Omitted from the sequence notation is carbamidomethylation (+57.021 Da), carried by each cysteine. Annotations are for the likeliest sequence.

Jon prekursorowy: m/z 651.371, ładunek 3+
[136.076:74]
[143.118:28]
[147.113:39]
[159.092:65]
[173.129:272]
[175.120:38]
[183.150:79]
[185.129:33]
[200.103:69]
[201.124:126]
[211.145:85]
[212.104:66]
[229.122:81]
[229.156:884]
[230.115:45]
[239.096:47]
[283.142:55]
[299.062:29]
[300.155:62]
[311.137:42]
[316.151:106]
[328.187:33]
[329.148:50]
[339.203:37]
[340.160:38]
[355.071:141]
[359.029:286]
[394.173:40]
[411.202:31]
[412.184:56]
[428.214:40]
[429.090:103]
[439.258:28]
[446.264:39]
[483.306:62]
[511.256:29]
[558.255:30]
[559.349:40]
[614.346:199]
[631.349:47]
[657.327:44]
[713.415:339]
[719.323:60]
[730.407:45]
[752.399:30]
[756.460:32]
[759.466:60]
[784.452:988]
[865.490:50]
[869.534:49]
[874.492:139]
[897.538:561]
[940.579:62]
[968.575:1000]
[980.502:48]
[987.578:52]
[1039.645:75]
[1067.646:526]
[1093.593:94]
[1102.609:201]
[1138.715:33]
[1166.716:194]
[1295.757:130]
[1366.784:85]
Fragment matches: 185.129 int(AL); 200.103 int(AQ); 211.145 y2-18; 212.104 int(QT-18); 229.156 y2; 230.115 int(QT); 300.155 int(VEA); 311.137 int(EAQ-18); 328.187 int(VVE); 329.148 int(EAQ); 339.203 y3-18; 428.214 int(VEAQ); 483.306 b4; 614.346 b5; 713.415 b6; 756.460 a7; 784.452 b7; 897.538 b8; 940.579 a9; 968.575 b9; 1039.645 a10; 1067.646 b10; 1138.715 a11; 1166.716 b11; 1295.757 b12; 1366.784 b13
Potential peptides:
#1 RIVNMVALAVVEAQTQPL, probability 0.99
Matched intensity: 67%; Cleavages seen: 11 of 17; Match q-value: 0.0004; Precursor neutral mass: 1951.091 Da

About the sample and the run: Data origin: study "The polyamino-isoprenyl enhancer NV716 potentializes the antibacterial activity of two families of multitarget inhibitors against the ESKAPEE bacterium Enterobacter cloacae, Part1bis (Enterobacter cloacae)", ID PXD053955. The sample under study is from Enterobacter cloacae. Experimental condition: strain: ATCC 23355; material: cell lysate; extract: streptavidin enrichment of click-labelled proteins. The protease used was trypsin. The instrument in this experiment was Q Exactive Plus. Processing: isotope clusters collapsed and converted to charge 1; other peaks left as measured.